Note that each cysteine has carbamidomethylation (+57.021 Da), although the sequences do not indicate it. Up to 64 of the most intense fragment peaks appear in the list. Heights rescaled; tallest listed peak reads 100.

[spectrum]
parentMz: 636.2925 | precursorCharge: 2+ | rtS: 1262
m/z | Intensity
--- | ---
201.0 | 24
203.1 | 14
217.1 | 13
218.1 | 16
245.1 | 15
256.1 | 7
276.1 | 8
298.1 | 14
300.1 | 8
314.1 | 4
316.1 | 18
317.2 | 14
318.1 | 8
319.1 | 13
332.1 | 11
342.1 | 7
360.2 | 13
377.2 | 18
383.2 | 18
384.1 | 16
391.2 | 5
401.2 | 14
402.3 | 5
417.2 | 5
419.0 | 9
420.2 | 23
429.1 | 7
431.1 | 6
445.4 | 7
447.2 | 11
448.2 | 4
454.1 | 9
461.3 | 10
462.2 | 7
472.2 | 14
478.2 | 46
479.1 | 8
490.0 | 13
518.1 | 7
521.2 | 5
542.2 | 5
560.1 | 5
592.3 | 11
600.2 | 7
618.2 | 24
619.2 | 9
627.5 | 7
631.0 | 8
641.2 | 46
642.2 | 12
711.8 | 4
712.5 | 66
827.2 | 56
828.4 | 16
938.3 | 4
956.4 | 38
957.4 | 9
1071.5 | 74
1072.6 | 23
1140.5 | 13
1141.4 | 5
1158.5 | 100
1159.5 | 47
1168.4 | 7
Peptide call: ISDEDAYTTTR, probability 99%
Formula: C52H82N14O23; Precursor error: +2.1 ppm; Share of listed intensity explained: 63%; Cleavages seen: 9 of 10; Order not fixed by the main ion series: T10-R11
Peak assignments: b2 (201.0), y2 (276.1), b3-H2O (298.1), b3 (316.1), y3-NH3 (360.2), y3 (377.2), a4 (417.2), y4 (478.2), y4 M+1 (479.1), b5-H2O (542.2), b5 (560.1), p-H2O^2 (627.5), y5 (641.2), y5 M+1 (642.2), y6 (712.5), y7 (827.2), y7 M+1 (828.4), y8 (956.4), y8 M+1 (957.4), y9 (1071.5), y9 M+1 (1072.6), y10-H2O (1140.5), y10 (1158.5), y10 M+1 (1159.5)

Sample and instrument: The sample analysed here came from Bacillus subtilis subsp. subtilis NCIB 3610 = ATCC 6051 = DSM 10. Experimental condition: strain: NCIB 3610; material: pellicle biofilm cells; time: 28 h. The digest was prepared with trypsin. Fragmentation type: HCD. Fragment m/z values are accurate only to about 0.5.